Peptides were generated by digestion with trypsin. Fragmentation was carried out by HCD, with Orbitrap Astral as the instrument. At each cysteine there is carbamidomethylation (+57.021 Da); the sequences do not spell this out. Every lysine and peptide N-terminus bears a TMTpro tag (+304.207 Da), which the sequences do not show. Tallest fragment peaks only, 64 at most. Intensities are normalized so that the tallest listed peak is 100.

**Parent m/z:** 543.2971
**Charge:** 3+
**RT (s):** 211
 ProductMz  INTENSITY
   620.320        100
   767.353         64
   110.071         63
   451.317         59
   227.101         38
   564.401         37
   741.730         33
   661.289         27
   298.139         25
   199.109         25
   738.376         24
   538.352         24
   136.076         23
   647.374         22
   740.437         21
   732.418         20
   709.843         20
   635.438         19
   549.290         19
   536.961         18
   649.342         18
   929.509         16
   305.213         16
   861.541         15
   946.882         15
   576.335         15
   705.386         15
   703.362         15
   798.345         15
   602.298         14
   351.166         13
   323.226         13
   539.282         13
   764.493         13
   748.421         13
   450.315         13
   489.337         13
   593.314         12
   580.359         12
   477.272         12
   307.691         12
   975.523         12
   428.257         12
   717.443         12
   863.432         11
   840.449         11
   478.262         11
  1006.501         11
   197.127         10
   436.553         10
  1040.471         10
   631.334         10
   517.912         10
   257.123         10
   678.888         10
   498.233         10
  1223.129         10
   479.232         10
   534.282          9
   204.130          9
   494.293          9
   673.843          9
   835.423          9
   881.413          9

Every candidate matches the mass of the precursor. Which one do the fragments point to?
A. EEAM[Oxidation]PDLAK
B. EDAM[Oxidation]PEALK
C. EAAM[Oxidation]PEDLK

Choose B, EDAM[Oxidation]PEALK. b and y ions matched: 2 for A, 6 for B and 3 for C.

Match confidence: near certain
Annotation: int PEA 298.139; cleaved tag 305.213; y_1 451.317; y_2 564.401; b_3 620.320; y_3 635.438; b_4 767.353; y_5 861.541